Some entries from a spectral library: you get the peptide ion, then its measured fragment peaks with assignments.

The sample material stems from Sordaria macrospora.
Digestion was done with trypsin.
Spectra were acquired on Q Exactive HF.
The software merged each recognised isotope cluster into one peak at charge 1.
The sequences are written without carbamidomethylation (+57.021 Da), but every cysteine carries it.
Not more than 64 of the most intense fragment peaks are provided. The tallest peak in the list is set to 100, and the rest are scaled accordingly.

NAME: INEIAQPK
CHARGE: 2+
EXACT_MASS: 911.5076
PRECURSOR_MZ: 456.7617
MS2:
(69.071,4%)
(70.066,8%) (immonium P)
(72.082,18%)
(84.045,3%) (immonium E-H2O)
(84.082,9%) (immonium K-NH3)
(86.097,100%) (immonium L/I)
(87.056,3%) (immonium N)
(101.072,4%) (immonium Q)
(102.056,4%) (immonium E)
(110.072,12%)
(120.081,7%)
(129.103,14%) (y1-H2O)
(130.088,2%) (y1-NH3)
(136.076,6%)
(141.103,3%)
(145.098,2%)
(147.113,6%) (y1)
(155.118,3%)
(156.077,7%)
(159.113,6%)
(175.120,5%)
(183.113,10%)
(187.108,2%)
(187.144,3%)
(200.104,4%) (internal AQ)
(200.140,5%) (a2)
(203.121,2%)
(211.108,9%) (b2-NH3)
(215.140,3%) (internal EI-CO)
(216.098,3%) (internal NE-CO)
(219.150,5%)
(226.082,2%) (internal NE-H2O)
(226.120,2%) (internal QP)
(226.156,5%) (y2-H2O)
(228.135,17%) (b2)
(243.133,2%) (internal EI)
(244.093,9%) (internal NE)
(244.166,45%) (y2)
(296.159,4%)
(312.156,5%)
(313.189,4%) (internal IAQ)
(340.150,5%) (b3-NH3)
(354.213,4%) (y3-H2O)
(355.198,6%) (y3-NH3)
(357.177,14%) (b3)
(370.198,3%)
(372.225,3%) (y3)
(377.699,3%)
(389.184,2%)
(407.230,3%)
(425.239,10%)
(428.215,4%) (internal NEIA)
(443.262,26%) (y4)
(556.349,13%) (y5)
(655.327,2%)
(665.334,3%)
(667.379,3%) (y6-H2O)
(685.390,16%) (y6)
(754.394,3%)
(763.410,2%)
(765.381,3%)
(782.408,5%) (y7-NH3)
(799.432,17%) (y7)
(812.400,5%)
Reliability: almost certain

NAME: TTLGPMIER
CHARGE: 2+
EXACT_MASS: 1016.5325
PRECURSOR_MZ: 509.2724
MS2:
(72.082,29%)
(74.061,11%) (a1)
(84.045,11%) (immonium E-H2O)
(84.082,15%)
(86.097,100%) (immonium L/I)
(101.072,9%)
(102.055,8%) (immonium E)
(110.072,12%)
(115.087,11%)
(120.081,58%)
(129.066,5%)
(129.103,27%)
(130.087,26%)
(136.076,15%)
(143.081,9%)
(143.118,7%)
(147.113,11%)
(157.098,10%)
(157.134,8%)
(158.093,5%) (y1-NH3)
(165.103,28%)
(171.113,8%)
(173.129,8%)
(175.107,21%) (a2)
(175.120,30%) (y1)
(183.112,5%)
(185.092,25%) (b2-H2O)
(185.165,32%)
(187.108,16%)
(187.145,23%)
(197.129,5%)
(199.181,10%)
(203.103,28%) (b2)
(213.160,23%)
(215.104,9%)
(215.139,10%)
(221.104,12%)
(242.081,5%)
(246.127,7%)
(249.099,32%)
(254.150,6%)
(259.108,10%)
(276.134,12%)
(298.177,10%) (b3-H2O)
(380.138,12%)
(395.159,6%)
(417.245,9%) (y3)
(419.225,8%)
(425.215,8%)
(493.212,7%)
(516.310,11%)
(524.283,9%)
(591.277,9%)
(592.279,10%)
(606.293,7%)
(637.368,8%)
(645.341,59%) (y5)
(691.348,7%)
(702.363,72%) (y6)
(742.411,58%)
(743.426,15%)
(768.407,9%)
(804.435,11%)
(815.446,45%) (y7)
Reliability: almost certain

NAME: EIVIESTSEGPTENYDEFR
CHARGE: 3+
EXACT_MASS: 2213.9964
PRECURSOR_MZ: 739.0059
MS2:
(155.082,8%) (internal GP)
(171.076,12%) (internal ST-H2O)
(171.113,11%)
(175.119,21%) (y1)
(181.098,6%)
(185.165,37%) (internal IV-CO)
(187.108,15%)
(189.088,6%) (internal ST)
(197.129,14%)
(199.072,14%) (internal ES-H2O)
(213.160,38%) (internal IV)
(215.139,93%) (a2)
(217.082,13%) (internal ES)
(217.108,16%)
(225.124,11%) (b2-H2O)
(233.166,18%)
(238.119,7%)
(243.134,79%) (b2)
(261.160,8%)
(274.105,8%) (internal SEG)
(296.197,7%)
(300.118,14%)
(312.156,6%) (internal IES-H2O)
(315.207,7%)
(322.188,39%) (y2)
(324.192,26%) (b3-H2O)
(330.167,6%) (internal IES)
(342.203,48%) (b3)
(358.181,11%)
(360.228,24%)
(367.162,7%)
(369.142,6%)
(409.281,10%)
(437.277,9%) (b4-H2O)
(451.231,38%) (y3)
(455.287,8%) (b4)
(566.254,39%) (y4)
(618.307,10%)
(715.358,41%)
(719.357,8%)
(729.321,46%) (y5)
(772.379,72%)
(826.337,9%) (y6-NH3)
(843.364,91%) (y6)
(885.460,16%)
(941.542,7%)
(942.535,11%)
(954.392,10%) (y7-H2O)
(955.377,9%) (y7-NH3)
(972.409,46%) (y7)
(974.404,6%)
(1032.531,20%)
(1073.454,41%) (y8)
(1152.494,9%) (y9-H2O)
(1153.483,21%) (y9-NH3)
(1170.505,100%) (y9)
(1204.634,8%)
(1209.515,27%) (y10-H2O)
(1209.524,14%)
(1227.525,62%) (y10)
(1356.578,6%) (y11)
(1357.566,7%)
(1443.606,10%) (y12)
(1476.761,43%)
Reliability: almost certain

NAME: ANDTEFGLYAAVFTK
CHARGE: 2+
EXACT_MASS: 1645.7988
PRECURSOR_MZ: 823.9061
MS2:
(120.081,30%) (immonium F)
(129.103,26%) (y1-H2O)
(130.087,17%) (y1-NH3)
(136.076,44%) (immonium Y)
(141.066,15%)
(147.113,38%) (y1)
(155.082,15%)
(159.092,18%)
(169.061,23%) (b2-NH3)
(175.119,20%)
(186.088,50%) (b2)
(197.129,19%)
(199.072,13%) (internal DT-H2O)
(199.181,26%)
(217.082,24%) (internal DT)
(227.176,25%)
(230.078,19%) (internal ND)
(231.097,17%) (internal TE)
(235.107,13%) (internal YA)
(248.161,41%) (y2)
(249.160,16%)
(256.129,16%)
(284.089,18%) (b3-NH3)
(298.213,18%)
(301.115,53%) (b3)
(313.115,18%)
(328.113,16%)
(348.194,17%) (internal LYA)
(367.121,28%)
(384.152,25%) (b4-H2O)
(385.135,18%) (b4-NH3)
(395.230,100%) (y3)
(402.162,26%) (b4)
(405.215,16%) (internal GLYA)
(423.237,16%)
(476.251,19%)
(494.297,44%) (y4)
(496.165,15%)
(513.187,19%)
(565.338,37%) (y5)
(575.323,14%)
(623.323,15%)
(634.306,18%)
(636.375,44%) (y6)
(694.380,16%)
(708.853,13%)
(717.860,44%)
(722.384,14%)
(724.476,70%)
(799.436,73%) (y7)
(806.394,13%)
(912.526,20%) (y8)
(920.599,30%)
(922.483,19%)
(969.543,97%) (y9)
(1019.670,45%)
(1050.545,28%)
(1074.525,26%)
(1116.613,99%) (y10)
(1224.567,14%)
(1245.653,33%) (y11)
(1346.704,16%) (y12)
(1420.633,17%)
(1434.711,37%)
Reliability: almost certain